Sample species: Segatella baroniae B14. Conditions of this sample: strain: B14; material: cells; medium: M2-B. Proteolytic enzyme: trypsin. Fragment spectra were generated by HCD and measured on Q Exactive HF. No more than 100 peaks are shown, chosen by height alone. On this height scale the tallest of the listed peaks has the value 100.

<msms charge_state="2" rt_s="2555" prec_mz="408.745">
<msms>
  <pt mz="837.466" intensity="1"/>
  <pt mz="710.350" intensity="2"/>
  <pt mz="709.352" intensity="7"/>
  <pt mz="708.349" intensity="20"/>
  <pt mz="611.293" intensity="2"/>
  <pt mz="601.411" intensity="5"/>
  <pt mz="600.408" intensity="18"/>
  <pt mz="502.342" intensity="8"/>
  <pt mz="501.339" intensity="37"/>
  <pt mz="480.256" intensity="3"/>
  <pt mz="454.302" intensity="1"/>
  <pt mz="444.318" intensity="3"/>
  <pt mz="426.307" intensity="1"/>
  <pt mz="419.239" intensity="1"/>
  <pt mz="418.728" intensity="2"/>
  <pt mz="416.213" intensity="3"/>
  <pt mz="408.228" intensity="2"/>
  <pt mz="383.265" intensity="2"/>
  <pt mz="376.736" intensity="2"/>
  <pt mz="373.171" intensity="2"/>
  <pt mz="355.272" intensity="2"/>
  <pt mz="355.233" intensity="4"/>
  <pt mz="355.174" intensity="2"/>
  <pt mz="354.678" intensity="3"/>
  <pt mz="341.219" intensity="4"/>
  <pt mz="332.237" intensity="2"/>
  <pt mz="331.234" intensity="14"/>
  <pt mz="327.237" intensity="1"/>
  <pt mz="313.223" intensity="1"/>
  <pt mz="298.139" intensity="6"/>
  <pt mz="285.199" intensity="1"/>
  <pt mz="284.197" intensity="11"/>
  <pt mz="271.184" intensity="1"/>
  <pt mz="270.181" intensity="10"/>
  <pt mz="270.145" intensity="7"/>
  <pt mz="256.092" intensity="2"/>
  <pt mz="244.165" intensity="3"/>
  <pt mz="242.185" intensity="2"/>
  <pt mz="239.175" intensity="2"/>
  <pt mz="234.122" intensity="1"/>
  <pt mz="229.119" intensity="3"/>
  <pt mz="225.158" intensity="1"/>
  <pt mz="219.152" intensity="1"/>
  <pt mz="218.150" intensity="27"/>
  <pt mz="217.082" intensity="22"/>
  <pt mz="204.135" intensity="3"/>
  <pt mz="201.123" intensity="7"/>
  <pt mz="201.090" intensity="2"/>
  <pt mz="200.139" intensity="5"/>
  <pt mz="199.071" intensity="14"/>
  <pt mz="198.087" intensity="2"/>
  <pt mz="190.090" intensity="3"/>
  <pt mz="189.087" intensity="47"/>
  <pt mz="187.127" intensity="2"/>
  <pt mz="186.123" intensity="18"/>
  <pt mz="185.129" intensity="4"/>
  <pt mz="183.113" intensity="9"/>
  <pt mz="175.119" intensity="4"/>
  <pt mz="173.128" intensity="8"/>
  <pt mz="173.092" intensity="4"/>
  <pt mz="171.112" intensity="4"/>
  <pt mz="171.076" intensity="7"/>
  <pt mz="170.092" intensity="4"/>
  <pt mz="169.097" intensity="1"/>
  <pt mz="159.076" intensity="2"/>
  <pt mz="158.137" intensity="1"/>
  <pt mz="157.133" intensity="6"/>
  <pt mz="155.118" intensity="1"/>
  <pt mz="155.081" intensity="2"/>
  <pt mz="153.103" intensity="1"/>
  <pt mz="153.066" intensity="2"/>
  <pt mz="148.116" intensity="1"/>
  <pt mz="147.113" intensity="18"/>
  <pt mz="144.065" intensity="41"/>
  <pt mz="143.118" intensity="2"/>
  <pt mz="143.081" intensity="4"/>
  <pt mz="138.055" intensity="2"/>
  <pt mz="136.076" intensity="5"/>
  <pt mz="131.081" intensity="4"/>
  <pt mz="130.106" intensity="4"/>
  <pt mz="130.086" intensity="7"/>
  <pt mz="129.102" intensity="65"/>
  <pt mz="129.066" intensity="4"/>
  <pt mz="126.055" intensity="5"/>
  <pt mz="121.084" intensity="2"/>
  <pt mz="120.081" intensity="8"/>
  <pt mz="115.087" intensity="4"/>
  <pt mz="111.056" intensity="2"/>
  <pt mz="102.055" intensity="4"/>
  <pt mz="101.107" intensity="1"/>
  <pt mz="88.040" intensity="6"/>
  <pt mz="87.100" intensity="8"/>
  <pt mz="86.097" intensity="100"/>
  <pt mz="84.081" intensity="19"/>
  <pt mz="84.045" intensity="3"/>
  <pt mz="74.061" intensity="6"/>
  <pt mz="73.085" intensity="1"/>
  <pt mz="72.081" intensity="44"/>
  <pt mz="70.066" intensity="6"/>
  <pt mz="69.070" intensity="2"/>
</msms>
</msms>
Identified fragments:
147.113	y1
218.150	y2
331.234	y3
444.318	y4
501.339	y5
600.408	y6
217.082	b2
373.171	b4
129.102	y1-H2O
130.086	y1-NH3
200.139	y2-H2O
201.123	y2-NH3
313.223	y3-H2O
426.307	y4-H2O
199.071	b2-H2O
298.139	b3-H2O
88.040	a1
189.087	a2
143.118	int GI-CO
157.133	int IA-CO
171.112	int GI
185.129	int IA
270.181	int VGI
284.197	int GII
355.233	int GIIA
383.265	int VGII
72.081	imm V
74.061	imm T
84.081	imm K-NH3
86.097	imm L/I
101.107	imm K
73.085	imm V isotope
87.100	imm L/I isotope
130.106	y1-H2O isotope
148.116	y1 isotope
158.137	int IA-CO isotope
190.090	a2 isotope
219.152	y2 isotope
271.184	int VGI isotope
285.199	int GII isotope
332.237	y3 isotope
502.342	y5 isotope
601.411	y6 isotope
Leading candidate: DTVGIIAK, 0.99
Modified residues: none
Molecular formula: C36H65N9O12
Matched intensity: 69%
Bond coverage: 6 of 7
Source protein: UPF0237 protein PBR_1954 (PBR_1954, D8DWC4)
Position in protein: 12-19
Taxon: Segatella baroniae
Order not fixed by the main ion series: D1-T2